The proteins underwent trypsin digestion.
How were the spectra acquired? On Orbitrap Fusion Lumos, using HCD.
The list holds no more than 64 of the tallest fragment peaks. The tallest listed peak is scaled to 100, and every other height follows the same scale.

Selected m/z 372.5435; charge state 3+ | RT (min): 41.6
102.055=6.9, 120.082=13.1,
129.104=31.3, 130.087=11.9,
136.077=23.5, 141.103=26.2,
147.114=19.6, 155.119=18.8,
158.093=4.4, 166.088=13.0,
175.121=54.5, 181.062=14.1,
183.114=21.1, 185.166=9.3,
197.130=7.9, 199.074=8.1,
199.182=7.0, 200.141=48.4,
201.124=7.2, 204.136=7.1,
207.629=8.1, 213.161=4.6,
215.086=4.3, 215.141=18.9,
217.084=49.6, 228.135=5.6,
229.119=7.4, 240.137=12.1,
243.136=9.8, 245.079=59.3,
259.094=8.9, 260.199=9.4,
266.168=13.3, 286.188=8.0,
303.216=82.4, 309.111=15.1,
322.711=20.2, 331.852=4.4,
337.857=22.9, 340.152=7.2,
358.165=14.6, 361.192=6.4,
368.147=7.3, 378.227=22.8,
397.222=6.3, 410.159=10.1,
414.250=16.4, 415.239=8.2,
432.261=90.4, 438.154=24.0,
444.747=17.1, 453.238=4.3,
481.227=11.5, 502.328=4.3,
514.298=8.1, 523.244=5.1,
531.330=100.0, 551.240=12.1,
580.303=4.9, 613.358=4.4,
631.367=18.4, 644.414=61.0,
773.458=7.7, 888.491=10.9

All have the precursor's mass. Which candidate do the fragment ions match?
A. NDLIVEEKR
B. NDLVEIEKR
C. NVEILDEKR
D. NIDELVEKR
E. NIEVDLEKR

NIDELVEKR, candidate D. Matched ions (b and y): 4 for A, 4 for B, 4 for C, 11 for D and 6 for E.

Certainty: confident, 99%
Peaks accounted for:
  102.055 imm E
  158.093 y1-NH3
  175.121 y1
  185.166 int(LV-CO)
  200.141 a2
  201.124 int(ID-CO)
  207.629 y3-H2O++
  213.161 int(LV)
  215.141 int(EL-CO)
  217.084 int(DE-CO)
  228.135 b2
  229.119 int(ID)
  243.136 int(EL)
  245.079 int(DE)
  266.168 y4++
  286.188 y2-NH3
  303.216 y2
  322.711 y5++
  340.152 int(IDE-H2O)
  358.165 int(IDE)
  378.227 y6-H2O++
  414.250 y3-H2O
  432.261 y3
  444.747 y7++
  514.298 y4-NH3
  531.330 y4
  644.414 y5
  773.458 y6
  888.491 y7